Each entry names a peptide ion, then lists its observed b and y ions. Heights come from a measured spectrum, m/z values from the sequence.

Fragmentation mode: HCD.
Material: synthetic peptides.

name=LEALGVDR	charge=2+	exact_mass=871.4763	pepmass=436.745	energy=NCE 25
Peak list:
175.12:6 [y1]
243.13:48 [b2]
280.16:2 [y5(2+)]
290.15:3 [y2]
314.17:22 [b3]
389.21:3 [y3]
427.26:2 [b4]
446.24:40 [y4]
559.32:24 [y5]
630.36:100 [y6]
759.40:20 [y7]
END

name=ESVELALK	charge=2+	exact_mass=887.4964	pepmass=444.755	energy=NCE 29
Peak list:
147.11:36 [y1]
217.08:7 [b2]
260.20:35 [y2]
316.15:2 [b3]
331.23:57 [y3]
336.72:12 [y6(2+)]
380.23:1 [y7(2+)]
444.32:76 [y4]
573.36:100 [y5]
672.43:33 [y6]
759.46:11 [y7]
END

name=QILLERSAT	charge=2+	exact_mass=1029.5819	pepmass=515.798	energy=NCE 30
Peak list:
120.07:21 [y1]
191.10:2 [y2]
242.15:21 [b2]
338.68:6 [y6(2+)]
355.23:5 [b3]
395.23:6 [y7(2+)]
434.24:18 [y4]
456.27:5 [b8(2+)]
563.28:58 [y5]
676.36:61 [y6]
789.45:100 [y7]
902.53:5 [y8]
911.53:2 [b8]
END

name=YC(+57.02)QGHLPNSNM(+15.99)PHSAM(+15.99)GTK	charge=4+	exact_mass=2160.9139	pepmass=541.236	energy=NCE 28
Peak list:
147.11:7 [y1]
323.62:22 [b5(2+)]
324.10:20 [b2]
380.17:15 [b6(2+)]
422.70:7 [y8(2+)]
452.16:2 [b3]
468.54:43 [y13(3+)]
496.22:4 [y9(2+)]
506.23:7 [y14(3+)]
551.92:6 [y15(3+)]
570.93:17 [y16(3+)]
596.76:7 [y11(2+)]
610.29:9 [y6]
613.61:46 [y17(3+)]
646.24:33 [b5]
653.78:15 [y12(2+)]
666.96:63 [y18(3+)]
702.31:100 [y13(2+)]
758.85:7 [y14(2+)]
759.32:20 [b6]
844.40:13 [y8]
855.89:6 [y16(2+)]
856.38:2 [b7]
END

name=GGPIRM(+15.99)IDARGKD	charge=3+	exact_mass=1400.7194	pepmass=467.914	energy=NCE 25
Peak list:
115.05:6 [b2]
134.04:13 [y1]
212.10:2 [b3]
273.65:100 [y5(2+)]
314.67:2 [b6(2+)]
371.21:2 [b7(2+)]
428.72:3 [b8(2+)]
475.26:1 [y4]
539.28:12 [y9(2+)]
542.29:1 [b10(2+)]
546.30:7 [y5]
595.82:8 [y10(2+)]
628.32:2 [b6]
634.85:15 [b12(2+)]
644.35:27 [y11(2+)]
661.33:11 [y6]
672.86:1 [y12(2+)]
774.41:1 [y7]
856.43:26 [b8]
END

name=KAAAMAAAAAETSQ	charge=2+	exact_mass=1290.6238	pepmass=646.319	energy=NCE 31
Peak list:
147.08:96 [y1]
200.14:4 [b2]
234.11:100 [y2]
271.18:5 [b3]
335.16:29 [y3]
342.21:9 [b4]
343.69:8 [b8(2+)]
379.20:13 [b9(2+)]
414.72:14 [b10(2+)]
464.20:4 [y4]
473.25:14 [b5]
479.24:9 [b11(2+)]
529.77:12 [b12(2+)]
535.24:8 [y5]
544.29:14 [b6]
606.27:5 [y6]
615.33:31 [b7]
686.37:41 [b8]
757.40:53 [b9]
828.44:45 [b10]
957.48:52 [b11]
1058.53:28 [b12]
1145.56:12 [b13]
END

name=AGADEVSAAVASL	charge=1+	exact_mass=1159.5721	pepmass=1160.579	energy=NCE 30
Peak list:
290.17:5 [y3]
315.13:44 [b4]
444.17:36 [b5]
543.24:52 [b6]
630.27:29 [b7]
701.31:66 [b8]
772.35:100 [b9]
871.42:30 [b10]
942.45:10 [b11]
END

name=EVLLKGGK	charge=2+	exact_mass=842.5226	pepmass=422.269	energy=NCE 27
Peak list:
147.11:51 [y1]
204.13:5 [y2]
229.12:57 [b2]
261.16:47 [y3]
308.21:27 [y6(2+)]
342.20:20 [b3]
357.75:25 [y7(2+)]
389.25:92 [y4]
502.33:65 [y5]
615.42:100 [y6]
697.42:11 [b7]
END

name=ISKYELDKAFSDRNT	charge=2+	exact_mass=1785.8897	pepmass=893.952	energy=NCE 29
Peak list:
201.12:7 [b2]
329.22:27 [b3]
390.21:53 [y3]
492.28:40 [b4]
505.24:7 [y4]
592.27:33 [y5]
621.32:40 [b5]
648.31:7 [y11(2+)]
729.85:40 [y12(2+)]
734.41:20 [b6]
739.34:53 [y6]
777.40:20 [b13(2+)]
793.89:93 [y13(2+)]
810.37:87 [y7]
834.42:20 [b14(2+)]
837.41:93 [y14(2+)]
849.44:40 [b7]
938.47:100 [y8]
977.53:20 [b8]
1048.57:20 [b9]
1053.50:80 [y9]
1166.58:67 [y10]
1195.64:13 [b10]
1295.62:80 [y11]
1397.69:13 [b12]
1458.69:67 [y12]
END

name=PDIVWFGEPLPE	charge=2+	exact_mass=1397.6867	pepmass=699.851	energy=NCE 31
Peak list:
148.06:7 [y1]
213.09:5 [b2]
245.11:100 [y2]
326.17:12 [b3]
358.20:3 [y3]
425.24:9 [b4]
455.25:6 [y4]
611.32:7 [b5]
758.39:6 [b6]
788.38:1 [y7]
815.41:2 [b7]
944.45:9 [b8]
1041.50:2 [b9]
1154.59:3 [b10]
END

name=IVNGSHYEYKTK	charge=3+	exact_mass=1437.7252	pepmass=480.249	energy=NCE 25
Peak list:
147.11:2 [y1]
213.16:12 [b2]
248.16:2 [y2]
484.75:2 [y7(2+)]
528.26:2 [y8(2+)]
539.32:1 [y4]
556.77:7 [y9(2+)]
613.79:100 [y10(2+)]
663.33:41 [y11(2+)]
831.42:2 [y6]
END

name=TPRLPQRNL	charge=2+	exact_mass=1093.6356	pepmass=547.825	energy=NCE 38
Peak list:
132.10:11 [y1]
355.21:14 [b3]
425.26:22 [b7(2+)]
448.77:6 [y7(2+)]
468.29:11 [b4]
482.28:9 [b8(2+)]
497.30:22 [y8(2+)]
530.30:6 [y4]
627.36:100 [y5]
693.40:16 [b6]
740.44:39 [y6]
END